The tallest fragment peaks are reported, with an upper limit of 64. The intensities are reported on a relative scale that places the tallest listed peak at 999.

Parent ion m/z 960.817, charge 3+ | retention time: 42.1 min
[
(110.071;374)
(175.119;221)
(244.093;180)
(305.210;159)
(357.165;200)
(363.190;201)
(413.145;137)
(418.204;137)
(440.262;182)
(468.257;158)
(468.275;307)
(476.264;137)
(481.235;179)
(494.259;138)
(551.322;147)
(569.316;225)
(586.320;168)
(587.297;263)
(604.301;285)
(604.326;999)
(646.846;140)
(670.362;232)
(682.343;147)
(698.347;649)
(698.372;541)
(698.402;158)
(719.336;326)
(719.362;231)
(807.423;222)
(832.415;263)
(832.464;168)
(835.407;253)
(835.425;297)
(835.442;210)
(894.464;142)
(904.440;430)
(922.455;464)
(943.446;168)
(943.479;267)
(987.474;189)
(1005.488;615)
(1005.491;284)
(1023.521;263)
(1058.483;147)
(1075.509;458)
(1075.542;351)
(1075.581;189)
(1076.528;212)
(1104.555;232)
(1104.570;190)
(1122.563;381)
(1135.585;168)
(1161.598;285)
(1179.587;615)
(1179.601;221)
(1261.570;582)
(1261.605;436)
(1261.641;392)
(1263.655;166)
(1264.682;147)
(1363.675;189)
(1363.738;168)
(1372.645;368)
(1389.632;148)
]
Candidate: [iTRAQ8plex]-YTEHSTVGLAQQWDQLDQLGMR [0.99]
Modified residues: an iTRAQ 8-plex tag on the N-terminus | Chemical formula: C118[13C]7H194N35[15N]O40S | Calculated monoisotopic mass: 2879.4179 Da | Matched intensity: 52% | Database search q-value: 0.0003 | Organism: Felis catus | Neutral mass: 2879.429 Da | Residues the ladder does not order: D14-L16, L19-M21
Peak annotations: {"y1": 175.119, "y4": 476.264, "y5": 604.326, "y6": 719.362, "y9": 1075.509, "y10": 1261.605, "y11": 1389.632, "b1": 468.275, "b2": 569.316, "b3": 698.372, "b4": 835.425, "b5": 922.455, "b6": 1023.521, "b7": 1122.563, "b8": 1179.601, "b9++": 646.846, "b10": 1363.738, "y5-NH3": 587.297, "y8-NH3": 943.479, "y9-NH3": 1058.483, "y11-NH3": 1372.645, "b2-H2O": 551.322, "b5-H2O": 904.440, "b6-H2O": 1005.491, "b7-H2O": 1104.570, "b8-H2O": 1161.598, "b13-H2O++": 894.464, "a3": 670.362, "int DQ": 244.093, "immonium H": 110.071, "whole tag": 305.210}

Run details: Sample: Felis catus. Sample conditions: time: 7 days post-infection. Cleavage enzyme: trypsin. The peptides were measured on TripleTOF 5600.